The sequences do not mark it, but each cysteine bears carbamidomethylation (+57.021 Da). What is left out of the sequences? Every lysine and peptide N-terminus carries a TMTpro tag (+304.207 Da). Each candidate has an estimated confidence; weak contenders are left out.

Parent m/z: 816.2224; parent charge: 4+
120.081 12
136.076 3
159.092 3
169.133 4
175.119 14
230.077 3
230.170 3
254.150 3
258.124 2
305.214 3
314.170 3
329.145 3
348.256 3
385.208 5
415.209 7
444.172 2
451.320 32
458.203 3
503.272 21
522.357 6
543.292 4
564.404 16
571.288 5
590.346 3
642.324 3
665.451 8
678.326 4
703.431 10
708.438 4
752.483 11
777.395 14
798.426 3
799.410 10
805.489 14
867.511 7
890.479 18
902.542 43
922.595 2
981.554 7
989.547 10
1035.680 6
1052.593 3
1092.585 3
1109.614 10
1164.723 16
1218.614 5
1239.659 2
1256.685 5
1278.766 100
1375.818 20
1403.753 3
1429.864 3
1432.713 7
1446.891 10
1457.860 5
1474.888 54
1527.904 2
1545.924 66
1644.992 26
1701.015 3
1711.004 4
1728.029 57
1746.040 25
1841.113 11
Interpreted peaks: Imm-F 120.081, int. ND 230.077, tag ion 305.214, y1 451.320, y2 564.404, y3 665.451, y4 752.483, y5 867.511, b4 922.595, y6 981.554, b5 1035.680, y7 1052.593, y8-NH3 1092.585, y8 1109.614, b6 1164.723, y9-NH3 1239.659, y9 1256.685, b7 1278.766, b8 1375.818, y10 1403.753, a9 1446.891, b9-NH3 1457.860, b9 1474.888, b10-H2O 1527.904, b10 1545.924, b11 1644.992, b12-H2O 1728.029, b12 1746.040, b13-H2O 1841.113
Best hit: KGAGLENPVAVTIFFGANDSTLK
Est. probability: 0.99
Lower-ranked matches: none close
Mods: only the fixed ones
Chemical formula: C130[13C]21H244N30[15N]6O42
Error: +0.4 ppm
Measured neutral mass: 3260.860 Da
Likely co-fragmented peptide: EDEVLVNDVDLPPWAK (3+, m/z 816.45): y2 522.357, b3 678.326, y3 708.438, b4 777.395, y4 805.489, b5 890.479, y5 902.542, b6 989.547, b8 1218.614, b10 1432.713

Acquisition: The sample comes from Rattus norvegicus. Sample conditions: material: hippocampus; time: young adult (8 weeks old at start); tmt mix: ethanol gavage and water gavage rats; fraction: 17. Digestion: trypsin. The measurements were made on Q Exactive HF.